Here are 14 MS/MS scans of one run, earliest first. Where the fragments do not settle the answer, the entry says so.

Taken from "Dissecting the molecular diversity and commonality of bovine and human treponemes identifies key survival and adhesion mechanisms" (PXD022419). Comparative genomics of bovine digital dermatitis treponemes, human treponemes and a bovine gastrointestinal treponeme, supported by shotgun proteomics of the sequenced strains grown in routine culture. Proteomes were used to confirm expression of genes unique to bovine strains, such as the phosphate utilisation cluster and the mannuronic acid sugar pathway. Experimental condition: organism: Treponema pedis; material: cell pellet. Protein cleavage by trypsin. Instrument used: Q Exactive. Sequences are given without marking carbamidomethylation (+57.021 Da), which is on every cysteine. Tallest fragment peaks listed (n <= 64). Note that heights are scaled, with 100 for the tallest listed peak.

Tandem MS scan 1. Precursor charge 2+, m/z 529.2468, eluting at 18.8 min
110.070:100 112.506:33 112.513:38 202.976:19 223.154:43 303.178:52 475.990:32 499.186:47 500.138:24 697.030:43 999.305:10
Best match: no reliable match

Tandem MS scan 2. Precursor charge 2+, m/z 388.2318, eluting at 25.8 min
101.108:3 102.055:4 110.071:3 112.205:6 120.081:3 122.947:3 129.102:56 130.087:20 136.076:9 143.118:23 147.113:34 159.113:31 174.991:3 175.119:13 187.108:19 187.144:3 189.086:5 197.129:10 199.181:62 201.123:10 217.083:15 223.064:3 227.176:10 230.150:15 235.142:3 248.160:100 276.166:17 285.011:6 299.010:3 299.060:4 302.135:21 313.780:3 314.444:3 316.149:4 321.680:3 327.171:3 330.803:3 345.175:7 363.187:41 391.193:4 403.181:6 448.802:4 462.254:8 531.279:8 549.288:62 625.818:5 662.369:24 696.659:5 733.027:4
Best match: ILSVDTK
Reliability: near certain, 99%
Ions assigned: y2 (248.160), y5 (549.288), a2 (199.181), y1-H2O (129.102), y3 (363.187), y1 (147.113), int(SV-CO) (159.113), y6 (662.369), int(SVD) (302.135), y1-NH3 (130.087), int(SV) (187.108), y2-H2O (230.150), int(DT) (217.083), int(LS) (201.123), b2 (227.176), y4 (462.254), y5-H2O (531.279), y3-H2O (345.175), int(SVDT) (403.181), int(DT-CO) (189.086), int(VDT) (316.149), imm. K (101.108)

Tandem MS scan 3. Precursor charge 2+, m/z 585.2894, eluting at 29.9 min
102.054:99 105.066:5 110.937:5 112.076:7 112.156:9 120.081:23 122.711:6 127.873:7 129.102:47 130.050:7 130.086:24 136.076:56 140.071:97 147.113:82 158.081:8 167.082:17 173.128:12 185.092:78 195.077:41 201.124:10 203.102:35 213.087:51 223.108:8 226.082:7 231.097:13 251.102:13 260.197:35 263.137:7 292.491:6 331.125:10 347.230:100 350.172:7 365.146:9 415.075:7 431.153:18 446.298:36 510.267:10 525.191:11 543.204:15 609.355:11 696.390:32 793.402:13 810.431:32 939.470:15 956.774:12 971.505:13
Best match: unknown

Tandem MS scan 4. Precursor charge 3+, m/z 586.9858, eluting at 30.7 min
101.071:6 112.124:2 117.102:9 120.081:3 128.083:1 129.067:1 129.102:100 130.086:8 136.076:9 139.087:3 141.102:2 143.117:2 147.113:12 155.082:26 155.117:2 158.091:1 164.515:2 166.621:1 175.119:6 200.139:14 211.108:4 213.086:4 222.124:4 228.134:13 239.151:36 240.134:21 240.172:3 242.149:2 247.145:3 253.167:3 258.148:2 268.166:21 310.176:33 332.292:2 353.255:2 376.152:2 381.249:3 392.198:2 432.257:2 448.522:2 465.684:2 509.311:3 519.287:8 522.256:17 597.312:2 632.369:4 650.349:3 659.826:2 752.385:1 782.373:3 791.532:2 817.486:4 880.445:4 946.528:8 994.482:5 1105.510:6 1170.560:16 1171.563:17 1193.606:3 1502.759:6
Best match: QKPGILQNTEKPDYK
Reliability: near certain, 99%
Ions assigned: y1-H2O (129.102), b2-H2O (239.151), y2 (310.176), b2-NH3 (240.134), int(PGI) (268.166), y4 (522.256), y1 (147.113), imm. Y (136.076), y1-NH3 (130.086), a1 (101.071), y9-NH3 (1105.510), y8 (994.482), y7 (880.445), y5 (650.349), int(PGIL) (381.249), int(PGILQ) (509.311), int(PDY) (376.152)

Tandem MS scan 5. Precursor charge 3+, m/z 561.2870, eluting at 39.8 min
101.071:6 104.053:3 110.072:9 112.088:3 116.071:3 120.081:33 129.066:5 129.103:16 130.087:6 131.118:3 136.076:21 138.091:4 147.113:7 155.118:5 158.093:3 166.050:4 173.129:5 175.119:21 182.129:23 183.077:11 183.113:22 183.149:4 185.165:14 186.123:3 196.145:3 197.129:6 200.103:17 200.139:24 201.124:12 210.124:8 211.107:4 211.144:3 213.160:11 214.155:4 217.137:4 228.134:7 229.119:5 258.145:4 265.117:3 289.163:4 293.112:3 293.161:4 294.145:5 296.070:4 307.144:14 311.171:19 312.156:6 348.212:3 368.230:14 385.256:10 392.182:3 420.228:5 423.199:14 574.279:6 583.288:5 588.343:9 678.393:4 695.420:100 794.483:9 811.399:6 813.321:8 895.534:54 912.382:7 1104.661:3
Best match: not identified

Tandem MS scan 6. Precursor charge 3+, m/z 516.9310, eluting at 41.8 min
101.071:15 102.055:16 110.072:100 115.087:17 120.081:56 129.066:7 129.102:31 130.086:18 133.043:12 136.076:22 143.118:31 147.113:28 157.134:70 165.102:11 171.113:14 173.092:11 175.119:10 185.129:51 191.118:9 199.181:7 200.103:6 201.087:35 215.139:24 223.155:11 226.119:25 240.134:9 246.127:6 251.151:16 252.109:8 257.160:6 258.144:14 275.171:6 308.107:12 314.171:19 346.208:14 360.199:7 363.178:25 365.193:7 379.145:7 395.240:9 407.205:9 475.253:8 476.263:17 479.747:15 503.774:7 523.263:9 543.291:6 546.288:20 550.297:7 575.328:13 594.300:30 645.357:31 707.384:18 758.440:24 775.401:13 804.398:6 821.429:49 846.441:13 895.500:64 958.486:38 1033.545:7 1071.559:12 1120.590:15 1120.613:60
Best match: no confident match
Some peaks fit a peptide that may have been co-isolated: LAEIPQHLVAEAQK, charge 3, m/z 516.29; its peaks: y1 (147.113), b2 (185.129), y2 (275.171), b3 (314.171), y3 (346.208), y4 (475.253), y5 (546.288), y6 (645.357), y7 (758.440), y8 (895.500), y10 (1120.613)

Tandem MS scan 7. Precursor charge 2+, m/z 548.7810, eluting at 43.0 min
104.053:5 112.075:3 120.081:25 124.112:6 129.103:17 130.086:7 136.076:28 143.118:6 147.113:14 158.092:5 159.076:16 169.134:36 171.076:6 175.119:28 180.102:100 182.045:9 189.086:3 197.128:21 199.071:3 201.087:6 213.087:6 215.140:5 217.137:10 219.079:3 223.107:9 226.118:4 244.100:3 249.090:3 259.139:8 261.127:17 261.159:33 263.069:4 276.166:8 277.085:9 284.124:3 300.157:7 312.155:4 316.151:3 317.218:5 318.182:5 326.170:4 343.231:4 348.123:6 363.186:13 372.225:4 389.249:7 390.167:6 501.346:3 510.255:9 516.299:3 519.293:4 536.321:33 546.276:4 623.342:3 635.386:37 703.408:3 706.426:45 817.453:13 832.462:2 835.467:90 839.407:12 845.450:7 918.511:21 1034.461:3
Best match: SAVDTLFSEK
Reliability: very likely, 90%
Ions assigned: imm. F (120.081), y1-H2O (129.103), b2 (159.076), y1 (147.113), y3 (363.186), y7 (839.407), y4 (510.255), y1-NH3 (130.086), y5 (623.342)
Probable co-eluting peptide: LM[Oxidation]EAVFLTR, charge 2, m/z 548.30; its peaks: y1 (175.119), b2 (261.127), y2 (276.166), y3 (389.249), b3 (390.167), y4 (536.321), y5 (635.386), y6 (706.426), y7 (835.467)

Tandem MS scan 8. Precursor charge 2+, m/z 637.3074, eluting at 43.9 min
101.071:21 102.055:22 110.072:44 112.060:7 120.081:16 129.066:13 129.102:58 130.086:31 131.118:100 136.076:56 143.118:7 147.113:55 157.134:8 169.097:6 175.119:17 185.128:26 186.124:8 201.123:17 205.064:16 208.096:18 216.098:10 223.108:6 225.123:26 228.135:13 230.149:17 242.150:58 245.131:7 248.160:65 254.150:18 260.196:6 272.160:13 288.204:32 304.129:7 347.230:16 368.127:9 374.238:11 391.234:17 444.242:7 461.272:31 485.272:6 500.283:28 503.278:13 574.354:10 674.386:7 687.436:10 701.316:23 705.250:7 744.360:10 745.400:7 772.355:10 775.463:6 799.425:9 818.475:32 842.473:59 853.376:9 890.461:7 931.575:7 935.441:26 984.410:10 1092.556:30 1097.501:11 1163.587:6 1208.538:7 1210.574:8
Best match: unidentified

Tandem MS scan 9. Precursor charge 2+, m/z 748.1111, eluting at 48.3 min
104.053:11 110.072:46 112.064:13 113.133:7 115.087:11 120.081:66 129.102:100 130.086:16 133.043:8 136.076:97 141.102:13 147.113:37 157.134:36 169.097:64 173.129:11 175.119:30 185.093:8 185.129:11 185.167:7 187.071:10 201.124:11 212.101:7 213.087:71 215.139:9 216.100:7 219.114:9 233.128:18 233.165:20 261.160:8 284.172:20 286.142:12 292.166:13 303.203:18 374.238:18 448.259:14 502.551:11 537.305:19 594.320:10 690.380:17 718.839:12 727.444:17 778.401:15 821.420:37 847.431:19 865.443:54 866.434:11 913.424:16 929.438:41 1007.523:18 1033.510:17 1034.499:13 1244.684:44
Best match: no confident match

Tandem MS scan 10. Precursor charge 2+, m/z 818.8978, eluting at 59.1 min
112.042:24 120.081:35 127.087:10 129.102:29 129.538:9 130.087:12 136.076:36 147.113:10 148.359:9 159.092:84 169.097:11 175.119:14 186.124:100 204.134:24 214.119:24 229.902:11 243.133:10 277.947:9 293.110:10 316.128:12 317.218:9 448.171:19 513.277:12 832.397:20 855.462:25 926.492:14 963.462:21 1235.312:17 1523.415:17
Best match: NVWEYIEEEQIGK
Reliability: very likely, 90%
Ions assigned: a2 (186.124), imm. W (159.092), imm. Y (136.076), y1-H2O (129.102), b2 (214.119), y2 (204.134), y7 (832.397), y1-NH3 (130.087), int(WE) (316.128), int(IE) (243.133), int(EY) (293.110), y1 (147.113), y3 (317.218)

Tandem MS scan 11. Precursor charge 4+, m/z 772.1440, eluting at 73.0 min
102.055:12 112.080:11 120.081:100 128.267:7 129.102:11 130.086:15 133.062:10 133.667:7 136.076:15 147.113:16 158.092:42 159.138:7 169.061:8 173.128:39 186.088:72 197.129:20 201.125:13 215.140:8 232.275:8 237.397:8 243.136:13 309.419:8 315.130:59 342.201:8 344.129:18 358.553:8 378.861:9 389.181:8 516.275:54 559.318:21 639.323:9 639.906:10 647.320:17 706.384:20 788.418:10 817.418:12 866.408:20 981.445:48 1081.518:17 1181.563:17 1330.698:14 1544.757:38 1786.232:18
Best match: NAEPVAHVKPMDILEFITVDCFGNQIK
Reliability: very likely, 90%
Ions assigned: imm. F (120.081), b2 (186.088), b3 (315.130), y8 (981.445), a2 (158.092), int(TV-CO) (173.128), y5 (559.318), y7 (866.408), int(PV) (197.129), y6 (706.384), int(PMD) (344.129), y10 (1181.563), y1 (147.113), y1-NH3 (130.086), y4-NH3++ (243.136), int(TV) (201.125), imm. E (102.055), y1-H2O (129.102), int(IT) (215.140), b2-NH3 (169.061), int(DIL) (342.201)

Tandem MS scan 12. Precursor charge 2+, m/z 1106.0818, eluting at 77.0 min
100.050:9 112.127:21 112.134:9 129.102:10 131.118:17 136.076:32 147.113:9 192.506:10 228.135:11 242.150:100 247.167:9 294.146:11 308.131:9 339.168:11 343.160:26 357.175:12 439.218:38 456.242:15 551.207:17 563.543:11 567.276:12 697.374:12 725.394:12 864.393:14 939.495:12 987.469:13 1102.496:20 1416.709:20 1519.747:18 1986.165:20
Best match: LQVENIVSLIDSYNAIYEK
Reliability: very likely, 90%
Ions assigned: b2 (242.150), y3 (439.218), imm. Y (136.076), int(VEN) (343.160), y9 (1102.496), int(VENI) (456.242), y8 (987.469), b5-NH3 (567.276), int(QVE) (357.175), b6 (697.374), int(QV) (228.135), y1-H2O (129.102), y1 (147.113)

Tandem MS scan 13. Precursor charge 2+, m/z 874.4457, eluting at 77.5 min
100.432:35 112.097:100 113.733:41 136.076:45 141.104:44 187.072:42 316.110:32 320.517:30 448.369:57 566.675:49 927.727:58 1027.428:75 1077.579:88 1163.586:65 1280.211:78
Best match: none found

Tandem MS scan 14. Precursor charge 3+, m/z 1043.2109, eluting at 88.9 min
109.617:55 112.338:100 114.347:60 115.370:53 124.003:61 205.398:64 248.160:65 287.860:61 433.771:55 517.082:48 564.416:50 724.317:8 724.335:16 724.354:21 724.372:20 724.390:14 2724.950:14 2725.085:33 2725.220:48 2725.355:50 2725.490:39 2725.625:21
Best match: unassigned